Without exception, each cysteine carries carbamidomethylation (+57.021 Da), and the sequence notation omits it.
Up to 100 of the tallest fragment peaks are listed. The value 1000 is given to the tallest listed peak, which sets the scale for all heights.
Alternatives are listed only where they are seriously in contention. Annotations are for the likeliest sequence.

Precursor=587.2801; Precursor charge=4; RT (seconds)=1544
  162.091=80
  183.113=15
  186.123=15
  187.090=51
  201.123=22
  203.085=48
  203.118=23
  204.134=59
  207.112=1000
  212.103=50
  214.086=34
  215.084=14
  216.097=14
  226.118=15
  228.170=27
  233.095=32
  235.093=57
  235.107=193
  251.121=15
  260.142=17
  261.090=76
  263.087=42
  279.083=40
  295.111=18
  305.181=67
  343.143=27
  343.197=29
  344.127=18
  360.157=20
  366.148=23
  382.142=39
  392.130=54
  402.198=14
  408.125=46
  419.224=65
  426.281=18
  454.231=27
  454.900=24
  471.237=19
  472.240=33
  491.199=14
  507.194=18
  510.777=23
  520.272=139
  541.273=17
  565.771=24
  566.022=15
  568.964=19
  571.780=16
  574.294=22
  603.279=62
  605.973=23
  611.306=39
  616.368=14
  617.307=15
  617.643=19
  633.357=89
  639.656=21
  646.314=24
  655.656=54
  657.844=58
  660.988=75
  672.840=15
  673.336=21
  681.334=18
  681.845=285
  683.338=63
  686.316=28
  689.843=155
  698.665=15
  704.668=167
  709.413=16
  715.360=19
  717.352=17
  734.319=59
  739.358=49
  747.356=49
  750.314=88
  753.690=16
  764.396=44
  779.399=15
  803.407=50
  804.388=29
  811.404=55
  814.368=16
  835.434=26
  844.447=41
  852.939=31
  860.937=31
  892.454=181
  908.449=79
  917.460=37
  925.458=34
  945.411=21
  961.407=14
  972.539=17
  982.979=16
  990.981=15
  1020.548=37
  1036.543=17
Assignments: {"y2": 204.134, "y3": 305.181, "y4": 419.224, "y5": 520.272, "y6": 633.357, "y7": 764.396, "y8": 835.434, "y9": 892.454, "y10": 1020.548, "y10 2+": 510.777, "y13 2+": 689.843, "y14 2+": 747.356, "y15 2+": 811.404, "y15 3+": 541.273, "y16 2+": 860.937, "y16 3+": 574.294, "y17 2+": 925.458, "y17 3+": 617.307, "y18 2+": 990.981, "y18 3+": 660.988, "y19 3+": 704.668, "y20 3+": 753.690, "b2": 235.107, "b3": 366.148, "y2-H2O": 186.123, "y4-NH3": 402.198, "y13-CH4SO 2+": 657.844, "y13-NH3 2+": 681.334, "y14-CH4SO 2+": 715.360, "y15-CH4SO 2+": 779.399, "a2": 207.112, "int AM": 203.085, "int PN": 212.103, "int TN": 216.097, "int VK": 228.170, "int ME-CO": 233.095, "int MM-CO": 235.093, "int ME": 261.090, "int MM": 263.087, "int VKD": 343.197, "int MEV": 360.157, "int MME": 392.130, "int EVKD": 472.240, "int MMEV": 491.199, "y17 3+ iso1": 617.643}
Matches:
* SFMMEVKDPNM(ox)KGAMLTNTGK: 40%
* SFMM(ox)EVKDPNMKGAMLTNTGK: 35%
* SFM(ox)MEVKDPNMKGAMLTNTGK: 25%
Source protein: E3 ubiquitin-protein ligase RBBP6 (RBBP6, Q7Z6E9) | Protein positions: 197-217 | Organism: Homo sapiens | Neutral mass: 2345.091 Da

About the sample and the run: Species of origin: Homo sapiens. Protein digestion was performed with trypsin. Acquired with HCD fragmentation.